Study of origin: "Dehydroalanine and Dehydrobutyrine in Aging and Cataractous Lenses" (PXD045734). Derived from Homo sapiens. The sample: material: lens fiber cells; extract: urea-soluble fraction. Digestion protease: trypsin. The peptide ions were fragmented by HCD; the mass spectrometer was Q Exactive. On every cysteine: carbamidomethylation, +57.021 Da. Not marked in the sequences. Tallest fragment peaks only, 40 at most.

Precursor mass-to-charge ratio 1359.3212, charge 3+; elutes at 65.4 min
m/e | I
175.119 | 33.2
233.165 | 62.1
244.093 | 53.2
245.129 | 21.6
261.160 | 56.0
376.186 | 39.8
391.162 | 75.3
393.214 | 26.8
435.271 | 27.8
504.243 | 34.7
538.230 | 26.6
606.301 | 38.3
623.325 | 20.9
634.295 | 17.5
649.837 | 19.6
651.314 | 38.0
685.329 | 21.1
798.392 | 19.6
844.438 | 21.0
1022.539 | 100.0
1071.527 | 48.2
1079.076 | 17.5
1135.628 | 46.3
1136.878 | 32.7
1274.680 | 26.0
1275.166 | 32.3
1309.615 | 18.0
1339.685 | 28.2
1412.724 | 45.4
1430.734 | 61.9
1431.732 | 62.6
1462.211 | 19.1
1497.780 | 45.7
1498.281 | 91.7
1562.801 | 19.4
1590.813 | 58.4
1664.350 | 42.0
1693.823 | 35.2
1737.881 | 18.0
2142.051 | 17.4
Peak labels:
175.119 → y1 +R
435.271 → y3 +LF
2142.051 → y17
1071.527 → y17++
261.160 → b2 +LF
376.186 → b3 +D
504.243 → b4 +Q
651.314 → b5 +F
798.392 → b6 +F
649.837 → y10-H3PO4++
1022.539 → y17-H3PO4++
1079.076 → y18-H3PO4++
1135.628 → y19-H3PO4++
1274.680 → y21-H3PO4++
1412.724 → y23-H3PO4++
1497.780 → y25-H3PO4++
1590.813 → y27-H3PO4++
1664.350 → y28-H3PO4++
1737.881 → y29-H3PO4++
634.295 → b5-NH3
233.165 → a2
244.093 → internal-DQ
245.129 → internal-PF
391.162 → internal-FDQ
538.230 → internal-FDQF
1498.281 → y25-H3PO4++ isotope
Top candidate: LFDQFFGEGLFEYDLLPFLSSTIS[Phospho]PYYRQSLFR
Match probability: 0.75
Could also be: LFDQFFGEGLFEYDLLPFLSSTISPYYRQS[Phospho]LFR, 0.10
Positional isomers that this scan does not fully resolve.
Species: Homo sapiens
Precursor neutral mass: 4074.942 Da